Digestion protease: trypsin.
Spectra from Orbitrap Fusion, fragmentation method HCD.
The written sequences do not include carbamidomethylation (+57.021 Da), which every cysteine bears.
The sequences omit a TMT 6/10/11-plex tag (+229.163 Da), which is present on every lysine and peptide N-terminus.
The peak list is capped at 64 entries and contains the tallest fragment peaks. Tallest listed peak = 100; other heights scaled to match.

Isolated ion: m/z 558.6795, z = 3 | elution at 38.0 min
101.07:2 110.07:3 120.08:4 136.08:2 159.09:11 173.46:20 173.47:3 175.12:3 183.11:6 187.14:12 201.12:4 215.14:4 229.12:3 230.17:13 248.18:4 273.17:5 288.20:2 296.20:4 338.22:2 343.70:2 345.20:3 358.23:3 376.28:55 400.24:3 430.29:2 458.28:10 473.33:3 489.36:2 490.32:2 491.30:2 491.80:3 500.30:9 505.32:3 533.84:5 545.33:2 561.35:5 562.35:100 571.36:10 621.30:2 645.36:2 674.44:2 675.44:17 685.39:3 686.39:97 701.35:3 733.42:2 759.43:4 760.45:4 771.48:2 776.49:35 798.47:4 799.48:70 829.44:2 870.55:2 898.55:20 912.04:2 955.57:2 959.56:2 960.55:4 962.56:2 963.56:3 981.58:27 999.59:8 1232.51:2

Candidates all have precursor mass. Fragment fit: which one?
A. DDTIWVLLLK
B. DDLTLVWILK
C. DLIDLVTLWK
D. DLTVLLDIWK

The answer is C.

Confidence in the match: 0.99
Fragment ions:
imm(W): 159.09
VT-H2O internal: 183.11
TL-CO internal: 187.14
VT internal: 201.12
TL internal: 215.14
ID internal: 229.12
intact tag: 230.17
y2-NH3++: 273.17
y3++: 338.22
b1+: 345.20
y1+: 376.28
a2+: 430.29
b2+: 458.28
y2-NH3+: 545.33
y2+: 562.35
b3+: 571.36
y3+: 675.44
b4+: 686.39
a5+: 771.48
y4+: 776.49
b5+: 799.48
a6+: 870.55
b6+: 898.55
b7-H2O+: 981.58
b7+: 999.59